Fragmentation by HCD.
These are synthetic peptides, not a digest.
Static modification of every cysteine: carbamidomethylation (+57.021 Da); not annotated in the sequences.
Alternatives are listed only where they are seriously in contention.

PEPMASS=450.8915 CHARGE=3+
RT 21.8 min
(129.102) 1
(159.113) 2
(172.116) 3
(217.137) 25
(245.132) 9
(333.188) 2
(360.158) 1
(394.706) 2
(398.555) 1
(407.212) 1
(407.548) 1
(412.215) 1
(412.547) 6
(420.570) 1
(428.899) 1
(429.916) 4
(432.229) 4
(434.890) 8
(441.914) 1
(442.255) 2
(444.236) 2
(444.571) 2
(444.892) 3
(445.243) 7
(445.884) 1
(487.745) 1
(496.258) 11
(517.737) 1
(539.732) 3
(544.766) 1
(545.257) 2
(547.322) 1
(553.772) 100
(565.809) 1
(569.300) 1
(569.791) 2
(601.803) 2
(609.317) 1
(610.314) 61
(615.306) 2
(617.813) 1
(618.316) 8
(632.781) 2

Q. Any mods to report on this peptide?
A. No modification to report.

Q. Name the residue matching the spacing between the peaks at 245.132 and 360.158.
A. It works out to 115.026, which fits aspartate (D) (residue mass 115.027).

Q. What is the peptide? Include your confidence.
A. MLDQCRTLASR
Confidence: very high, 99%

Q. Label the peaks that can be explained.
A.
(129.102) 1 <unknown>
(159.113) 2 <unknown>
(172.116) 3 <unknown>
(217.137) 25 <a2>
(245.132) 9 <b2>
(333.188) 2 <y3>
(360.158) 1 <b3>
(394.706) 2 <unknown>
(398.555) 1 <unknown>
(407.212) 1 <y10+++>
(407.548) 1 <y10+++ isotope>
(412.215) 1 <unknown>
(412.547) 6 <unknown>
(420.570) 1 <unknown>
(428.899) 1 <unknown>
(429.916) 4 <unknown>
(432.229) 4 <y7++>
(434.890) 8 <unknown>
(441.914) 1 <unknown>
(442.255) 2 <unknown>
(444.236) 2 <unknown>
(444.571) 2 <unknown>
(444.892) 3 <prec-H2O+++>
(445.243) 7 <unknown>
(445.884) 1 <unknown>
(487.745) 1 <y8-NH3++>
(496.258) 11 <y8++>
(517.737) 1 <unknown>
(539.732) 3 <unknown>
(544.766) 1 <y9-H2O++>
(545.257) 2 <b9++>
(547.322) 1 <y5>
(553.772) 100 <y9++>
(565.809) 1 <unknown>
(569.300) 1 <unknown>
(569.791) 2 <unknown>
(601.803) 2 <y10-NH3++>
(609.317) 1 <unknown>
(610.314) 61 <y10++>
(615.306) 2 <unknown>
(617.813) 1 <unknown>
(618.316) 8 <unknown>
(632.781) 2 <unknown>